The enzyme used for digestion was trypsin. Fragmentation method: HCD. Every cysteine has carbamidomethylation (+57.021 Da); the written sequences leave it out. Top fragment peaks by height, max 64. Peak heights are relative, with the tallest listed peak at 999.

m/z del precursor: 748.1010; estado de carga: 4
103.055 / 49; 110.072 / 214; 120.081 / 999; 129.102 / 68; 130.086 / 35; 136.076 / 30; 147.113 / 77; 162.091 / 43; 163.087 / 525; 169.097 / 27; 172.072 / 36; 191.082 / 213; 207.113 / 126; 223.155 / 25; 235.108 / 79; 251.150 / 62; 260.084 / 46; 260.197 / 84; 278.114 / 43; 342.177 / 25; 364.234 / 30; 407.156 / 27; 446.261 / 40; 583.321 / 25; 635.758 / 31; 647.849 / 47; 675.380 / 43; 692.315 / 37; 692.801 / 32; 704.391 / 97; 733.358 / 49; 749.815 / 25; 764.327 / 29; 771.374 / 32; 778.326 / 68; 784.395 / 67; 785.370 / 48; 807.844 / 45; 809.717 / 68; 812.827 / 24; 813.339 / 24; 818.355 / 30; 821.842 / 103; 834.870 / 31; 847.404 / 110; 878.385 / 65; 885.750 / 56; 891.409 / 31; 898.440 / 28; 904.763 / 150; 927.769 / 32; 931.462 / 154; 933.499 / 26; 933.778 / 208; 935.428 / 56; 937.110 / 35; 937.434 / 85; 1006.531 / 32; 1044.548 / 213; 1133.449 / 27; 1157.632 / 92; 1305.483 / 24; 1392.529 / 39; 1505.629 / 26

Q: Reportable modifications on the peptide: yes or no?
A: Yes, report carbamylation on the N-terminus.

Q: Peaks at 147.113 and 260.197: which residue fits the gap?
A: The observed gap, 113.084, agrees with the residue mass of leucine or isoleucine (L/I), 113.084.

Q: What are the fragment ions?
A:
| m/z | ion |
|---|---|
| 110.072 | imm. H |
| 120.081 | imm. F |
| 129.102 | y1-H2O |
| 130.086 | y1-NH3 |
| 147.113 | y1 |
| 163.087 | a1 |
| 191.082 | b1 |
| 207.113 | int FS-CO |
| 223.155 | int LH-CO |
| 235.108 | int FS |
| 251.150 | int LH |
| 260.197 | y2 |
| 278.114 | b2 |
| 364.234 | int LHI |
| 446.261 | y4 |
| 583.321 | y5 |
| 647.849 | y11++ |
| 704.391 | y12++ |
| 771.374 | y19+++ |
| 784.395 | y7 |
| 809.717 | y20+++ |
| 847.404 | y21+++ |
| 885.750 | y22+++ |
| 904.763 | y23+++ |
| 931.462 | y8 |
| 933.778 | y24+++ |
| 1044.548 | y9 |
| 1157.632 | y10 |

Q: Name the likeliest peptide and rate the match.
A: [Carbamyl]-FSGDLDDQTCREDLHILFSNHGEIK (99%)

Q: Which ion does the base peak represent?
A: The peak at m/z 120.081 comes from imm. F, that is, the immonium ion of phenylalanine.

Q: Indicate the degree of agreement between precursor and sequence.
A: With a calculated m/z of 748.0991, the error comes to +2.6 ppm.